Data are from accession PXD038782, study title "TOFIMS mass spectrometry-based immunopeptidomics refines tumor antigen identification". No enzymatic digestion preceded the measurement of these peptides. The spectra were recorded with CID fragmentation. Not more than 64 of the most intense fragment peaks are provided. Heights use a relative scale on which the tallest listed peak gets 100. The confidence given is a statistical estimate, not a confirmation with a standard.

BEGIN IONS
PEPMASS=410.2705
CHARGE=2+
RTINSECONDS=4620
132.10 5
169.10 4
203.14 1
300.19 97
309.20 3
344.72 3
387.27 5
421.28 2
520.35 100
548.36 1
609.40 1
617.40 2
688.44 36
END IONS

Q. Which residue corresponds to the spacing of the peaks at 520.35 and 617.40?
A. Peak-to-peak difference 97.05; matches proline (P), residue mass 97.05.

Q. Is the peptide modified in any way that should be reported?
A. No, none to report.

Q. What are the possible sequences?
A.
* LPPLVPAI 0.98

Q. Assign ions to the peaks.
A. 132.10 [y1], 203.14 [y2], 300.19 [y3], 609.40 [y6], 421.28 [b4], 520.35 [b5], 617.40 [b6], 688.44 [b7], 169.10 [int(PA)]

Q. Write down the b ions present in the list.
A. b4, b5, b6 and b7.

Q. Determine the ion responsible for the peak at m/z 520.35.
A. m/z 520.35 is assigned as b5, that is, the first 5 residues (LPPLV), charge 1+.

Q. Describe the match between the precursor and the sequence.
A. Since the calculated m/z is 410.2706, the error works out to -0.2 ppm.